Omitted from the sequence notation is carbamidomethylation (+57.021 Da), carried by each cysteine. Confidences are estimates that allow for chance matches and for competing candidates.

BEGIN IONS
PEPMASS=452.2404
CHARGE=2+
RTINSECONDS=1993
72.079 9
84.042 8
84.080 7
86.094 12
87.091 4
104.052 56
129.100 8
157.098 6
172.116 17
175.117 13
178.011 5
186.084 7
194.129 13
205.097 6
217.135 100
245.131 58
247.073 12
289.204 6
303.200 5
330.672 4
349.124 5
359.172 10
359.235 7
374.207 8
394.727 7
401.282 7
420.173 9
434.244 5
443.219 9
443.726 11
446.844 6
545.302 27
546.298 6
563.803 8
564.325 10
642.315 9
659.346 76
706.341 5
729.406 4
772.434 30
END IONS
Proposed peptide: MLNADLAR
Confidence: secure, 99%
PTMs: none
Chemical formula: C37H66N12O12S
Calculated monoisotopic mass: 902.4644 Da
Cleavages seen: 5 of 7
Protein: 60S ribosomal protein L4 (L484_003849, W9S2S7)
Position in protein: 291-298
Precursor neutral mass: 902.466 Da
Order not fixed by the main ion series: A4-D5, L6-A7
Assignments:
86.094 → immonium L/I
104.052 → immonium M
175.117 → y1
217.135 → a2
245.131 → b2
359.172 → b3
359.235 → y3
443.726 → p-NH3^2
545.302 → y5
642.315 → y6-NH3
659.346 → y6
772.434 → y7

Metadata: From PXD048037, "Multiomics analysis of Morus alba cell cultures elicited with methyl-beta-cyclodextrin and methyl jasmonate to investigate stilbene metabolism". organism=Morus alba. The digestion used trypsin. Instrument: 6550 iFunnel Q-TOF LC/MS, CID.